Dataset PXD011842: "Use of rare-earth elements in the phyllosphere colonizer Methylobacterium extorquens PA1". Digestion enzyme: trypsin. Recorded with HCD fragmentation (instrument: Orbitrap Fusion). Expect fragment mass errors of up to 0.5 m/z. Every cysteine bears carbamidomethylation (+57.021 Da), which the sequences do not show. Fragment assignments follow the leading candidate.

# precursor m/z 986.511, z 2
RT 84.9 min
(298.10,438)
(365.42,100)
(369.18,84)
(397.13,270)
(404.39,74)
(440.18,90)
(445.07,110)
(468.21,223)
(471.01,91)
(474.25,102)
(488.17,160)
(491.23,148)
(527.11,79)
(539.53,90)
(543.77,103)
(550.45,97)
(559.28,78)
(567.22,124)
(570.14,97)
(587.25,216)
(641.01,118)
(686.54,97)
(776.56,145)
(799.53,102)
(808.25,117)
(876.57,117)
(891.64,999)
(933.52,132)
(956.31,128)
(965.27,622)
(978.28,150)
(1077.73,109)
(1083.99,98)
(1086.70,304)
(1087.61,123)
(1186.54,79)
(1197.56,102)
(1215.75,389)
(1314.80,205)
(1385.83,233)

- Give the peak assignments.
  y4	474.25
y6 +VI	686.54
y7 +I	799.53
y10 +GDD	1086.70
y10^2+	543.77
y11 +E	1215.75
y12 +V	1314.80
y17^2+	891.64
b4	488.17
a5	559.28
b5 or y5	587.25
y13 or b13	1385.83
y10 isotope	1087.61

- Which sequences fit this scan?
  (+43.01)-FPAEVAVEGDDIVINGKR - 85%; something else - 15%

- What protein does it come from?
  Glyceraldehyde-3-phosphate dehydrogenase (gapA, A0A1P8QU99), residues 56 to 73 (not unique: other genes encoding it, 1).